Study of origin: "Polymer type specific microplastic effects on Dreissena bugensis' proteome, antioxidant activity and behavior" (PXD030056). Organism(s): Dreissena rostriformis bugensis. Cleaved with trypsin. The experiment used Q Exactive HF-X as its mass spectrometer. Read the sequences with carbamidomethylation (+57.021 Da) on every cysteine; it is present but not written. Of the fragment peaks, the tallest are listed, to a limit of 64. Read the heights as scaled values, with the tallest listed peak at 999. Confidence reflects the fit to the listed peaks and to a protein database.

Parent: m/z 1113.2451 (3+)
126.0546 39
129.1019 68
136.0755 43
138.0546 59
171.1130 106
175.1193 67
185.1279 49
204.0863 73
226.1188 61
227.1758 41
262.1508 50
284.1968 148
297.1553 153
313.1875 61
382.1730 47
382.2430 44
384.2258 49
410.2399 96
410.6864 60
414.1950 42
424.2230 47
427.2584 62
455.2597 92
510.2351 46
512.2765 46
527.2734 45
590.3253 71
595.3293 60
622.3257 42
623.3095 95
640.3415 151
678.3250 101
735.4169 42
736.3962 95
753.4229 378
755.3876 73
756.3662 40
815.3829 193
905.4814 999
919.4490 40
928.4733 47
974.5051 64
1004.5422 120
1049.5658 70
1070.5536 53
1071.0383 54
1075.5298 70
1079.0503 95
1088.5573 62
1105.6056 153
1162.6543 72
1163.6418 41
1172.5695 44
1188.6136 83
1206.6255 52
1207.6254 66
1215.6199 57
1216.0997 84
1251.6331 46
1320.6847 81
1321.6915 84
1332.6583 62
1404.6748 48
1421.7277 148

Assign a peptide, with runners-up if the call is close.
1. ALQAAGQIPQAIPMPTTNITNTTVPFAGSAISR 90%

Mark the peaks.
y1 +R = 175.1193 | y2 +S = 262.1508 | y6 = 590.3253 | y9 +PFA = 905.4814 | y10 +V = 1004.5422 | y11 +T = 1105.6056 | y12 +T = 1206.6255 | y13 +N = 1320.6847 | y14 +T = 1421.7277 | y19²⁺ = 974.5051 | y21²⁺ +PM = 1088.5573 | b2 +AL = 185.1279 | b3 +Q = 313.1875 | b4 +A = 384.2258 | b5 +A = 455.2597 | b6 +G = 512.2765 | b7 +Q = 640.3415 | b8 +I = 753.4229 | b11 +PQA = 1049.5658 | b12 +I = 1162.6543 | y12-H2O = 1188.6136 | b7-H2O = 622.3257 | b7-NH3 = 623.3095 | b8-H2O = 735.4169 | b8-NH3 = 736.3962 | int. PQ = 226.1188 | int. PQA = 297.1553 | int. IPQA = 410.2399 | int. PTTN = 414.1950 | y12 iso1 = 1207.6254 | y13 iso1 = 1321.6915

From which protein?
Splicing factor U2AF subunit (DPMN_024274, A0A9D4RC58, Dreissena polymorpha), residues 97 to 129.

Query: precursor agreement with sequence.
The error is -10.9 ppm relative to the theoretical m/z of 1113.2573.

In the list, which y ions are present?
y1, y2, y6, y9, y10, y11, y12, y13, y14, y19 and y21.

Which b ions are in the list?
b2, b3, b4, b5, b6, b7, b8, b11 and b12.